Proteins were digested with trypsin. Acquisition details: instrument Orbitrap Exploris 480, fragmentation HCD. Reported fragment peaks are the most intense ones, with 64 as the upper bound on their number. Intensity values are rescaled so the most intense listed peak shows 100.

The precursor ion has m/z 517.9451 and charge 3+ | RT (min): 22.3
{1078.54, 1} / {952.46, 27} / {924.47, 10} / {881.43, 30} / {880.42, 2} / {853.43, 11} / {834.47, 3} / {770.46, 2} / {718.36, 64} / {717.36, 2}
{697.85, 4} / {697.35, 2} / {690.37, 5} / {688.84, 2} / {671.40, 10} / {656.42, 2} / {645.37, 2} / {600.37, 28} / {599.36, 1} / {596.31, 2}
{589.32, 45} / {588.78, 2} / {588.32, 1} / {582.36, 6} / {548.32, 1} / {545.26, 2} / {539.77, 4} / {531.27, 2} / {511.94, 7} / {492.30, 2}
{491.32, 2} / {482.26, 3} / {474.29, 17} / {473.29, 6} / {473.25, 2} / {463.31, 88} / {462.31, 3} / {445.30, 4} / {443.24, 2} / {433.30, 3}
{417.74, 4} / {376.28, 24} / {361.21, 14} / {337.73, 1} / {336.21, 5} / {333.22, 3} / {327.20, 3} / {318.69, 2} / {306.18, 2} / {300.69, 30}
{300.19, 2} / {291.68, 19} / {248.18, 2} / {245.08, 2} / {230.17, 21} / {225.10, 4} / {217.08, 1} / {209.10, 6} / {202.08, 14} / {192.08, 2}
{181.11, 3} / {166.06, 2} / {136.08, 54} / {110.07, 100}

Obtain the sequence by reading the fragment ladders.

The neutral mass is 1550.813 Da for the 3+ precursor at m/z 517.9451.

From a start of water plus a proton (19.018), the y ions read from the C-terminal end:
y1 376.28: +357.26 = K(+229.16)
y2 463.31: +87.03 = S
y3 600.37: +137.06 = H
y4 671.40: +71.03 = A
y5 834.47: +163.07 = Y
y7 1078.54: +244.07 = a gap that may be D + E, or M(+15.99) + P (this step gives no order)
Delta mass, final y ion to intact peptide (MH+): 473.28 = a gap that may be F + P, or L/I + M, after taking off the terminal +229.16 (this step gives no order)

In the b series, reading runs from the N-terminus and begins at a proton (1.007):
b1 361.21: +360.20 = M with the terminal +229.16
b2 474.29: +113.08 = L/I
b3 589.32: +115.03 = a mass that would fit D
b4 718.36: +129.04 = E
b5 881.43: +163.07 = Y
b6 952.46: +71.03 = A
MH+ minus water minus the last b ion: 581.35 = an unread stretch

That gives [TMT6plex]-ML[115.03 Da]EYAHSK[TMT6plex]; these steps do not settle the rest. L stands for leucine or isoleucine, which have the same mass.

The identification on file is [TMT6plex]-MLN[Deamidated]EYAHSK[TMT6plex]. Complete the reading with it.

The gap of 115.03 is N[Deamidated], calculated 115.027.
The peptide's calculated mass is 1550.817 Da.

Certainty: firm
Assigned peaks: imm. H (110.07); imm. Y (136.08); int. AH-CO (181.11); int. AH (209.10); int. N[Deamidated]E-CO (217.08); int. HS (225.10); cleaved tag (230.17); int. N[Deamidated]E (245.08); y(3)-H2O++ (291.68); y(3)++ (300.69); y(4)-H2O++ (327.20); a(1) (333.22); y(4)++ (336.21); b(1) (361.21); y(1) (376.28); y(5)++ (417.74); y(2)-H2O (445.30); y(2) (463.31); y(6)-H2O++ (473.25); b(2) (474.29); y(6)++ (482.26); precursor-H2O+++ (511.94); y(7)++ (539.77); b(7)++ (545.26); y(3)-H2O (582.36); b(8)++ (588.78); b(3) (589.32); y(8)++ (596.31); y(3) (600.37); y(4) (671.40); a(4) (690.37); b(4) (718.36); y(5) (834.47); a(5) (853.43); b(5) (881.43); a(6) (924.47); b(6) (952.46); y(7) (1078.54)